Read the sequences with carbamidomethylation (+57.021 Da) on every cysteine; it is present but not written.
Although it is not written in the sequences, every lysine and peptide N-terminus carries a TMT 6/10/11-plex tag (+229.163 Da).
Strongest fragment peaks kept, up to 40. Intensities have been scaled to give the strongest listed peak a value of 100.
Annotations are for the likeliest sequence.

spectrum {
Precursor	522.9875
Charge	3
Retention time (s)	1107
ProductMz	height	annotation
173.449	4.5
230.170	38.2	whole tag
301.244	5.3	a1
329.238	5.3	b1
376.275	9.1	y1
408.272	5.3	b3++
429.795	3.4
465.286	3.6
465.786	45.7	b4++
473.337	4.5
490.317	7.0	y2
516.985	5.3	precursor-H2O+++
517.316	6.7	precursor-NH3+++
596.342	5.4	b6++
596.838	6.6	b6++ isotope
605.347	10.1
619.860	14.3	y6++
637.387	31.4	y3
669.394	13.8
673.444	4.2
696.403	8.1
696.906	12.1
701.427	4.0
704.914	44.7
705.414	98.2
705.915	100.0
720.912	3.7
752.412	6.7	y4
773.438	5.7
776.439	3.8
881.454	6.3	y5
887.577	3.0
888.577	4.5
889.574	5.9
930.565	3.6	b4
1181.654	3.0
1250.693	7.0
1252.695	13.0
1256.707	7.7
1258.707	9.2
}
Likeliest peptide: VKEDFNK, probability 0.99
Modified residues: only the fixed ones; Formula: C63[13C]12H122N13[15N]3O19; Mass error: +1.3 ppm; Bonds covered: 6 of 6; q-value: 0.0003; Observed mass: 1565.941 Da; Stretches of unproven order: none

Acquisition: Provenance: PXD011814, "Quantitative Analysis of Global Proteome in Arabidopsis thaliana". Sample source (organism): Arabidopsis thaliana. Experimental condition: material: seedling. Enzymatic digestion was performed using trypsin. Which instrument and fragmentation? Q Exactive and HCD.